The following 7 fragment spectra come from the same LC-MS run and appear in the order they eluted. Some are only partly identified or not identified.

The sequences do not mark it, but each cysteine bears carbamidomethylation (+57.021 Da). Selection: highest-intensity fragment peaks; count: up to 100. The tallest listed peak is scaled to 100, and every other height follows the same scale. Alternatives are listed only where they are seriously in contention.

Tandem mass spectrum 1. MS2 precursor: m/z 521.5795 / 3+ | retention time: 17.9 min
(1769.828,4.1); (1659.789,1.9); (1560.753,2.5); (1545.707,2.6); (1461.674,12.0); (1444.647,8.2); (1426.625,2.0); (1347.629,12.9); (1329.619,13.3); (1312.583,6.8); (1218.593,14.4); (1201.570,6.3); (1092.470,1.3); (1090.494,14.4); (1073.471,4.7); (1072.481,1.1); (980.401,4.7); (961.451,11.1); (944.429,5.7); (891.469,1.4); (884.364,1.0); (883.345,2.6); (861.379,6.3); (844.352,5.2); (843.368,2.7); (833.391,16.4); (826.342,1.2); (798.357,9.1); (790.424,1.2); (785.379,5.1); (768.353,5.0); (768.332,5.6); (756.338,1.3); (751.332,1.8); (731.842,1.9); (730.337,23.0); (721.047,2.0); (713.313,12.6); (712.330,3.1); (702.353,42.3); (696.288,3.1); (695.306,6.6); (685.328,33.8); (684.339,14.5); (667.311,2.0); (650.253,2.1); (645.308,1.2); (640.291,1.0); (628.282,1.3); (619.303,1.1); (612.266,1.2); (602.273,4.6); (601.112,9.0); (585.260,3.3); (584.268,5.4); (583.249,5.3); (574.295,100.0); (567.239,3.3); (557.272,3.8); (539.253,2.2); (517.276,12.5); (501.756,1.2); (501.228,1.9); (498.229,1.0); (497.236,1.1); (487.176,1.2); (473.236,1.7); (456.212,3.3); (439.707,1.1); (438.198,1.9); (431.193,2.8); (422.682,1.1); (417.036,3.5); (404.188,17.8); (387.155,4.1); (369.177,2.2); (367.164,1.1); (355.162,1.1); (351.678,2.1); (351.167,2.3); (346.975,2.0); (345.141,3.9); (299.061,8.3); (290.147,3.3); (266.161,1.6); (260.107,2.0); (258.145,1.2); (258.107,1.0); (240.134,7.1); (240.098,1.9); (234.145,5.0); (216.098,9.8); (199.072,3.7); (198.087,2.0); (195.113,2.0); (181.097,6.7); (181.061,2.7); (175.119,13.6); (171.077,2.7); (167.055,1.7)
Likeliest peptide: TNEKEQMQGLNDR
ID confidence: very high, 99%
Precursor neutral mass: 1561.717 Da
What each peak is: y1+ (175.119) | y2+ (290.147) | y3+ (404.188) | y4+ (517.276) | y5+ (574.295) | y6+ (702.353) | y6++ (351.678) | y7+ (833.391) | y8+ (961.451) | y9+ (1090.494) | y10+ (1218.593) | y11+ (1347.629) | y12+ (1461.674) | b2+ (216.098) | b3+ (345.141) | b4+ (473.236) | b5+ (602.273) | b6+ (730.337) | b7+ (861.379) | b7++ (431.193) | y5-NH3+ (557.272) | y6-H2O+ (684.339) | y6-NH3+ (685.328) | y8-NH3+ (944.429) | y9-H2O+ (1072.481) | y9-NH3+ (1073.471) | y10-NH3+ (1201.570) | y11-H2O+ (1329.619) | y12-NH3+ (1444.647) | b2-H2O+ (198.087) | b2-NH3+ (199.072) | b4-NH3+ (456.212) | b5-H2O+ (584.268) | b5-NH3+ (585.260) | b6-H2O+ (712.330) | b6-NH3+ (713.313) | b7-H2O+ (843.368) | b7-NH3+ (844.352) | b7-NH3++ (422.682) | int(EQ-H2O) (240.098) | int(EK-H2O) (240.134) | int(EQ) (258.107) | int(EK) (258.145) | int(QM) (260.107) | int(NEKE) (501.228)

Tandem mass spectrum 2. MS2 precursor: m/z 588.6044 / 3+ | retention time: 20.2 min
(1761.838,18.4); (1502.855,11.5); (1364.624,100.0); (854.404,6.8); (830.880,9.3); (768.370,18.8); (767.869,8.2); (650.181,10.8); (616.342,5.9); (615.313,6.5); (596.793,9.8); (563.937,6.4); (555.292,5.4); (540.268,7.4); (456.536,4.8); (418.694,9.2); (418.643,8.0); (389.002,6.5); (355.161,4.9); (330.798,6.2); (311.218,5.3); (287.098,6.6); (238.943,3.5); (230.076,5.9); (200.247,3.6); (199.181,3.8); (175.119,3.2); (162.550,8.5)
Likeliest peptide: DNGLGDCSREEIKDR
ID confidence: high, 90%
Precursor neutral mass: 1762.791 Da
What each peak is: y1+ (175.119) | y9++ (596.793) | y11+ (1364.624) | y13++ (767.869) | b2+ (230.076) | b3+ (287.098)

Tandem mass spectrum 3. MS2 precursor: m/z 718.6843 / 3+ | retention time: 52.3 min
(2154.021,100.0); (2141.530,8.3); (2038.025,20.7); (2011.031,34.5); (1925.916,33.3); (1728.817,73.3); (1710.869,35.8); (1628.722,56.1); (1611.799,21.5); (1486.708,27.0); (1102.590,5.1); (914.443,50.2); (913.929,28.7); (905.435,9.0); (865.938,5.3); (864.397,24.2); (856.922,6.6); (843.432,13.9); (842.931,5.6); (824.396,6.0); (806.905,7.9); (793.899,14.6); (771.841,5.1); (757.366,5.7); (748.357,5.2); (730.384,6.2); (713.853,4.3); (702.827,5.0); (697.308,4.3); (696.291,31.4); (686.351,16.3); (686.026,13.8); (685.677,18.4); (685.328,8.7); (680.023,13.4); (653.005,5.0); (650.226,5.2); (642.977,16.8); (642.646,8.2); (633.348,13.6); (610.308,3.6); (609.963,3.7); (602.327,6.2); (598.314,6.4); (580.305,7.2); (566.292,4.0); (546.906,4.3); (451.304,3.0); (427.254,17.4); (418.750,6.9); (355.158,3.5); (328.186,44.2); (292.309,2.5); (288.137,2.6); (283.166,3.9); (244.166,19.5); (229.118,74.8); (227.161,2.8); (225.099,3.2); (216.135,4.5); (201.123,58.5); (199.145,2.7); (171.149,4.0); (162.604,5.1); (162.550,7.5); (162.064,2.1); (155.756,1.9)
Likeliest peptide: DLVVVSHWEAGHKPSTS(ph)PK
ID confidence: moderate, 65%
Alternative assignments: DLVVVSHWEAGHKPS(ph)TSPK, very low, 10%; DLVVVSHWEAGHKPST(ph)SPK, very low, 10%
The fragments leave the site open.
Precursor neutral mass: 2153.031 Da
What each peak is, assuming the first: y2+ (244.166) | y6+ (696.291) | y7+ (824.396) | y12++ (702.827) | y14+ (1628.722) | y15++ (864.397) | y16++ (913.929) | y17+ (1925.916) | y17+++ (642.646) | b2+ (229.118) | b3+ (328.186) | b4+ (427.254) | y6-H3PO4+ (598.314) | a2+ (201.123) | precursor-H3PO4+++ (686.026) | y17+++ isotope (642.977)

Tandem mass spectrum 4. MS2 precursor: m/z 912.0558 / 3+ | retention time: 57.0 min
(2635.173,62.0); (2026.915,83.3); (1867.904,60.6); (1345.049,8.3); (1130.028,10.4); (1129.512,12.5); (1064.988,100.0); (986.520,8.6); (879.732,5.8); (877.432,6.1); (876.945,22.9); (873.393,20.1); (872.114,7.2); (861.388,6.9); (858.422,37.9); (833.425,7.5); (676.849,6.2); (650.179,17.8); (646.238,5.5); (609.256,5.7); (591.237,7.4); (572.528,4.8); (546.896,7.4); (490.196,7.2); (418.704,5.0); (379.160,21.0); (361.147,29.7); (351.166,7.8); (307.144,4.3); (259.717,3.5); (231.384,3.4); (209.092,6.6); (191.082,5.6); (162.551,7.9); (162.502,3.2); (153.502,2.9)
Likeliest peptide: (pyro)-QPS(ph)TETCDSSNIHEVKPEQIEDK
ID confidence: moderate, 75%
Alternative assignments: (pyro)-QPST(ph)ETCDSSNIHEVKPEQIEDK, very low, 10%
The fragments leave the site open.
Precursor neutral mass: 2733.146 Da
What each peak is, assuming the first: y7+ (858.422) | y8+ (986.520) | y14++ (833.425) | y15++ (876.945) | y16+ (1867.904) | y18++ (1064.988) | y19++ (1129.512) | b2+ (209.092) | b2-H2O+ (191.082) | b4-H3PO4+ (379.160) | b6-H3PO4+ (609.256)

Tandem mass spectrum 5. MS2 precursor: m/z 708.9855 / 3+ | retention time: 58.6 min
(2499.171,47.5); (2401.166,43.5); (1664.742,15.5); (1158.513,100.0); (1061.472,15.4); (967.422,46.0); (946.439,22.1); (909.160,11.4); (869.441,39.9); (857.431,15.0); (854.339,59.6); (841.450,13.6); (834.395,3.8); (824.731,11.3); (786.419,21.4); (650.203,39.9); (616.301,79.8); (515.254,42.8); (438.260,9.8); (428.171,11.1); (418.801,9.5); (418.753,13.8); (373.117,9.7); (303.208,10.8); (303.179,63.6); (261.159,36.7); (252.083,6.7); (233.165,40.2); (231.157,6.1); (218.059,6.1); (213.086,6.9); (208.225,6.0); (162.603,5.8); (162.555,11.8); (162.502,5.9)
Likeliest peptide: STRS(ph)VENLPDCGITPDQR
ID confidence: low, 40%
Alternative assignments: S(ph)TRSVENLPDCGITPDQR, very low, 30%; ST(ph)RSVENLPDCGITPDQR, very low, 20%
The fragments leave the site open.
Precursor neutral mass: 2123.935 Da
What each peak is, assuming the first: y2+ (303.179) | y4+ (515.254) | y5+ (616.301) | y7+ (786.419) | y8+ (946.439) | y9+ (1061.472) | y10+ (1158.513) | b7+ (854.339) | b8+ (967.422) | b8-H3PO4+ (869.441) | int(PD) (213.086) | int(CG) (218.059) | int(PDC) (373.117)

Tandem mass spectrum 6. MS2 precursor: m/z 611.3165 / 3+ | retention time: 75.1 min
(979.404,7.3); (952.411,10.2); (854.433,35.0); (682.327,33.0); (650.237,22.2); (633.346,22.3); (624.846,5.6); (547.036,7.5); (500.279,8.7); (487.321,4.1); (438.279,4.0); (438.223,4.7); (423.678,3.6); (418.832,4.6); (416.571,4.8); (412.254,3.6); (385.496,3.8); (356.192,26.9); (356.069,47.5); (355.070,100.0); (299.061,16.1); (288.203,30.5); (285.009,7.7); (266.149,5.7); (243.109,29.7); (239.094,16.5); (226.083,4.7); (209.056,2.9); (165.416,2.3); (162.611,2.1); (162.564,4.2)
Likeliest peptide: NQLLPSVKPTSS(ph)PDLR
ID confidence: moderate, 65%
Alternative assignments: NQLLPSVKPTS(ph)SPDLR, very low, 15%; NQLLPSVKPT(ph)SSPDLR, very low, 5%
The fragments leave the site open.
Precursor neutral mass: 1830.928 Da
What each peak is, assuming the first: y2+ (288.203) | y4+ (500.279) | y8+ (952.411) | y12++ (682.327) | b2+ (243.109) | b3+ (356.192) | y8-H3PO4+ (854.433) | y12-H3PO4++ (633.346) | b2-NH3+ (226.083) | int(PSVK) (412.254)

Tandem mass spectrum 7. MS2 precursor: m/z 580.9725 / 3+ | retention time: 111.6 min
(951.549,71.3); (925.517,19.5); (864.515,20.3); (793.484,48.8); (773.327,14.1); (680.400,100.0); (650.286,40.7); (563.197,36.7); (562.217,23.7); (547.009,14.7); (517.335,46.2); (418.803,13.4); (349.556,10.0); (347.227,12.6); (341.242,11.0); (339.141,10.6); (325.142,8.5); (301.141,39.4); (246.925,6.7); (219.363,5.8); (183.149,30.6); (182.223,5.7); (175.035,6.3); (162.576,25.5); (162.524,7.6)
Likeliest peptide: QRS(ph)GAPISALYGLSLK
ID confidence: high, 90%
Precursor neutral mass: 1739.896 Da
What each peak is: y3+ (347.227) | y5+ (517.335) | y6+ (680.400) | y7+ (793.484) | y8+ (864.515) | y9+ (951.549) | b6++ (339.141) | b5-H2O+ (562.217) | b5-NH3+ (563.197) | b7-NH3+ (773.327)

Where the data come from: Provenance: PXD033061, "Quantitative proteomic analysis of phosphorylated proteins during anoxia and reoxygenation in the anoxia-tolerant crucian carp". The sample under study is from Carassius carassius. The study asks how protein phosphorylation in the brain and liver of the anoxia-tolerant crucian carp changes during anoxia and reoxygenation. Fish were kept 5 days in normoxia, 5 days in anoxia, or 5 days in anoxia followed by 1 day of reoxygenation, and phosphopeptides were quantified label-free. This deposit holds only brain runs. The proteins had been digested by trypsin. Data acquired on Q Exactive.